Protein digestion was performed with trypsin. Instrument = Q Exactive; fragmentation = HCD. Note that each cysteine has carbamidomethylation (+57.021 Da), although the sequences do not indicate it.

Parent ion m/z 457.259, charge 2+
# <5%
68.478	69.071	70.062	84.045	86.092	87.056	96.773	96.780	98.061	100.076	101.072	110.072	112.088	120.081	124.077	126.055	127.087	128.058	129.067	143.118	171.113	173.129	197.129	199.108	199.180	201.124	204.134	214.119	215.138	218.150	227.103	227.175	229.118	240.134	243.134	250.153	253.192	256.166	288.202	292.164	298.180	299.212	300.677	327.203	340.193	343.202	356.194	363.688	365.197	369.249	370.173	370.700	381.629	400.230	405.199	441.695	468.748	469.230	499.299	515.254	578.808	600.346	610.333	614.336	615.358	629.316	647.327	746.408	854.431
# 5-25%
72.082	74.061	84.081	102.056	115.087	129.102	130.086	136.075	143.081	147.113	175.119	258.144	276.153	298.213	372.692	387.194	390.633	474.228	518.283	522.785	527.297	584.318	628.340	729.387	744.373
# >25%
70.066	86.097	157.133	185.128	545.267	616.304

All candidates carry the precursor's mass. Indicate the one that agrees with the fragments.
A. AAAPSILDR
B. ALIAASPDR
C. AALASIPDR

B - ALIAASPDR.

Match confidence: 0.98
Fragment matches:
86.097,imm(L/I)
616.304,y(6)
185.128,b(2)
157.133,a(2)
70.066,imm(P)
545.267,y(5)
729.387,y(7)
175.119,y(1)
474.228,y(4)
115.087,internal-AA-28
298.213,b(3)
143.081,internal-AA
387.194,y(3)
256.166,internal-IAA
199.180,internal-LI-28
370.173,y(3)-17
365.197,y(7)(2+)
227.175,internal-LI
369.249,b(4)
112.088,imm(R-17)
356.194,y(7)-18(2+)